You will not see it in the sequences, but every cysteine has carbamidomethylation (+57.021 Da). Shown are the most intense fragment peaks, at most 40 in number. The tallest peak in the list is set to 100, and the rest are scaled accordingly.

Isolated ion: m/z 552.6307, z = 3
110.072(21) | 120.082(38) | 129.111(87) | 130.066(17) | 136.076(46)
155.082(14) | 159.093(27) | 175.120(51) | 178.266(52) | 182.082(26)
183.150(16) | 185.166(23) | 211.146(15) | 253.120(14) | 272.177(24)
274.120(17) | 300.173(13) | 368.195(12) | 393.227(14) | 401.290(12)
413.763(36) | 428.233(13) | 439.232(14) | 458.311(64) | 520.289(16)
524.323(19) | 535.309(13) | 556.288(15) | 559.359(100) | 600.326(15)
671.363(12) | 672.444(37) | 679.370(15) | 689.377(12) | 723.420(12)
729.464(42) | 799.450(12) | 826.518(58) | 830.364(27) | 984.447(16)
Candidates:
- WLQQCNPGLTGLIR: 99%
Chemical formula: C73H118N22O20S
Monoisotopic mass: 1654.8613 Da
Intensity explained: 51%
Backbone bonds with an ion: 10 of 13
Source protein: Alpha-1,4 glucan phosphorylase (glgP, Q2K488)
Position in protein: 483-496
Taxon: Rhizobium etli
Observed mass: 1654.870 Da
Fragment assignments: 155.08 = internal PG; 159.09 = imm W; 175.12 = y1; 272.18 = a2; 300.17 = b2; 401.29 = y3; 413.76 = y8^2; 428.23 = b3; 458.31 = y4; 556.29 = b4; 559.36 = y5; 672.44 = y6; 729.46 = y7; 826.52 = y8; 830.36 = b6; 984.45 = b8

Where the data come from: Source organism: Rhizobium etli CFN 42. Conditions of this sample: strain: CFN42; material: bacteroids from root nodules; setting: symbiosis with Phaseolus vulgaris; time: 18 days post-inoculation. For digestion, trypsin was used. Spectra were recorded on LTQ using HCD fragmentation.